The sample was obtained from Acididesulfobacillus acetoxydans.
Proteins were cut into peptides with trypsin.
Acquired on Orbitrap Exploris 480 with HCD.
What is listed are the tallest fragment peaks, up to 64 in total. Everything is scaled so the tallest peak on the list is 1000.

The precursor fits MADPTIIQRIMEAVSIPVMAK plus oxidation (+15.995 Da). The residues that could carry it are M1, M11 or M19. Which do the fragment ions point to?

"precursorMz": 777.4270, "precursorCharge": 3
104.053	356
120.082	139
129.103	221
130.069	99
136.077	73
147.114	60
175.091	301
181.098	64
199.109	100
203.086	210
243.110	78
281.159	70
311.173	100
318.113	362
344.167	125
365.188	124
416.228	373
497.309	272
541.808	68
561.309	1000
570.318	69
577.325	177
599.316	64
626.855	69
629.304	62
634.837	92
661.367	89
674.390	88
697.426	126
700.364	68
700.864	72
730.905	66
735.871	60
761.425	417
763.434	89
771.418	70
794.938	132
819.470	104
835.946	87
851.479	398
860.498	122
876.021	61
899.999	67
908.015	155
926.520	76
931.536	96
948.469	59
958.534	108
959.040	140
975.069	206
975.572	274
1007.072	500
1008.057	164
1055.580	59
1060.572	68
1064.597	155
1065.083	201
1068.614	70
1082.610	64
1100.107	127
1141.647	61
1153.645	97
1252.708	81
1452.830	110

Take y3 at 365.188, y7 at 761.425 and y8 at 860.498: this evidence fits M19 and not M11. Fits M19, not M1: y5 at 561.309, y7 at 761.425 and y18 2+ at 1007.072. With the modification at M19, the peptide reads MADPTIIQRIMEAVSIPVM[+15.9949]AK.

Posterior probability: 0.90
Ions assigned:
* 104.053 = immonium M
* 129.103 = y1-H2O
* 147.114 = y1
* 175.091 = a2
* 181.098 = internal-PT-H2O
* 199.109 = internal-PT
* 203.086 = b2
* 281.159 = y5 2+
* 318.113 = b3
* 344.167 = internal-PVM[+15.9949]
* 365.188 = y3
* 497.309 = y5-CH4SO
* 561.309 = y5
* 570.318 = b10 2+
* 629.304 = b6
* 674.390 = y6
* 697.426 = y7-CH4SO
* 700.364 = b12 2+
* 700.864 = b12 2+ isotope
* 730.905 = y13 2+
* 735.871 = b13 2+
* 761.425 = y7
* 771.418 = precursor-H2O 3+
* 794.938 = y14 2+
* 851.479 = y15 2+
* 860.498 = y8
* 876.021 = y16-CH4SO 2+
* 908.015 = y16 2+
* 931.536 = y9
* 958.534 = y17 2+
* 959.040 = y17 2+ isotope
* 975.069 = y18-CH4SO 2+
* 975.572 = y18-CH4SO 2+ isotope
* 1007.072 = y18 2+
* 1055.580 = y19-H2O 2+
* 1060.572 = y10
* 1064.597 = y19 2+
* 1100.107 = y20 2+